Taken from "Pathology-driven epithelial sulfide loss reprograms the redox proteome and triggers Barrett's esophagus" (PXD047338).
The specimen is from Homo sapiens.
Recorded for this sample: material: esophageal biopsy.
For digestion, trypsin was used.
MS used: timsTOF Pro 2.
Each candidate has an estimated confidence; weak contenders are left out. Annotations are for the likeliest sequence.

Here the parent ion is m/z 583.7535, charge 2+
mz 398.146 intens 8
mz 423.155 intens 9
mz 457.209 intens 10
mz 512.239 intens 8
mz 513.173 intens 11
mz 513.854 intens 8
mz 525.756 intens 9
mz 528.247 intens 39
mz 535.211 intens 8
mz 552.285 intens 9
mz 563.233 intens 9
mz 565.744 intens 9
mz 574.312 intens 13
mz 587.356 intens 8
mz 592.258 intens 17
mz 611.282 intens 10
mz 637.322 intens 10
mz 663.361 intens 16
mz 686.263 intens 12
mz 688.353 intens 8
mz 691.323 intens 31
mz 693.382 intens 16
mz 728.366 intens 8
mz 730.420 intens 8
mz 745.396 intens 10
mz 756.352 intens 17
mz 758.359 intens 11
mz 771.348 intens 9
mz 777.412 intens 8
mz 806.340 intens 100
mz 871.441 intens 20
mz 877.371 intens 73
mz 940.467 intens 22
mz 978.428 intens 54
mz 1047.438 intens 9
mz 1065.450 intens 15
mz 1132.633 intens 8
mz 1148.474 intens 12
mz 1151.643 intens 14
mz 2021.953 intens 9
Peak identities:
457.209 y3
528.247 y4
806.340 y6
877.371 y7
978.428 y8
1065.450 y9
1047.438 y9-18
Peptide: TSTADYAM(+31.99)FK
Confidence in the match: strong, 85%
Other contenders: -
PTMs: dioxidation on M8; Formula: C50H75N11O19S; Cleavages seen: 6 of 9; From protein: Fibrinogen gamma chain (FGG, P02679); Location: 283-292; Order not fixed by the main ion series: D5-Y6, M8-K10